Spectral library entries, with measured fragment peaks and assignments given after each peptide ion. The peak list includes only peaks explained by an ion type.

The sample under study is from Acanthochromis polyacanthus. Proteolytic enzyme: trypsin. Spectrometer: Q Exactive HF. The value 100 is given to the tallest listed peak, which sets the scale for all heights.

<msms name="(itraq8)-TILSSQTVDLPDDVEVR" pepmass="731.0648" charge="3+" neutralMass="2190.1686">
<moz>101.071 175.119 274.187 305.210 328.114 406.257 415.205 501.333 502.299 519.343 617.324 632.428 701.455 719.460 788.481 829.404 934.553 942.490 1017.588 1057.516</moz>
<RelativeIntensity>18 47 41 30 16 29 12 12 39 50 36 49 14 23 12 100 17 26 20 39</RelativeIntensity>
<annotation>"imm(Q)" "y1" "y2" "intact tag" "int. PDD" "b1" "y7^2" "b2-H2O" "y4" "b2" "y5" "b3" "b4-H2O" "b4" "b5-H2O" "y7" "b6" "y8" "b7-H2O" "y9"</annotation>
</msms>
Probability correct: 99%